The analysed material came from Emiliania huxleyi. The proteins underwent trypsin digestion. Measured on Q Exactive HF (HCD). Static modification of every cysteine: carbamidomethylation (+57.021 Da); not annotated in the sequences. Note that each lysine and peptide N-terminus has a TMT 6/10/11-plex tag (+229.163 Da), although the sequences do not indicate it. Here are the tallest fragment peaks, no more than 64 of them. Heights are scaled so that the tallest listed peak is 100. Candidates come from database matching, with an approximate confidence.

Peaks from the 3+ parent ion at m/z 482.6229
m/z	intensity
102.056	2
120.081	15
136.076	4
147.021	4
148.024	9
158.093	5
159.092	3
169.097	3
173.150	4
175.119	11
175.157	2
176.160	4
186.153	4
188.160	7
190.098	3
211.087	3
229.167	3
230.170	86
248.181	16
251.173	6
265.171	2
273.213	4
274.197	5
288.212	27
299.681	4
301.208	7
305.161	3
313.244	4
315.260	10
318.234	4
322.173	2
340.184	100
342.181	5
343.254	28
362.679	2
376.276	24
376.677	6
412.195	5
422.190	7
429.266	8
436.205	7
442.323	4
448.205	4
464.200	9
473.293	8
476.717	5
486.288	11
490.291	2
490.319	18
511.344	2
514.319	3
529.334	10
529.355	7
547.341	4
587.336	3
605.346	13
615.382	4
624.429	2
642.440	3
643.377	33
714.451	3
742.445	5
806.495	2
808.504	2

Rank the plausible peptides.
IWNVVDNK
Estimated confidence: 0.99
Runners-up: none

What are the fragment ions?
159.092 is immonium W; 230.170 is tag ion; 315.260 is a1; 343.254 is b1; 376.276 is y1; 473.293 is y2-NH3; 490.319 is y2; 529.334 is b2; 587.336 is y3-H2O; 605.346 is y3; 615.382 is a3; 643.377 is b3; 714.451 is a4; 742.445 is b4

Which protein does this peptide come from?
Uncharacterized protein (EHUX00137_LOCUS34297, R1DBQ2), residues 105 to 112.

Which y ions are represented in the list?
y1, y2 and y3.

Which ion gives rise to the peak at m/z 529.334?
The identity of the m/z 529.334 peak is b2: the first 2 residues (IW), charge 1+.

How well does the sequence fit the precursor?
The theoretical value, m/z 482.6221, yields a relative error of +1.7 ppm.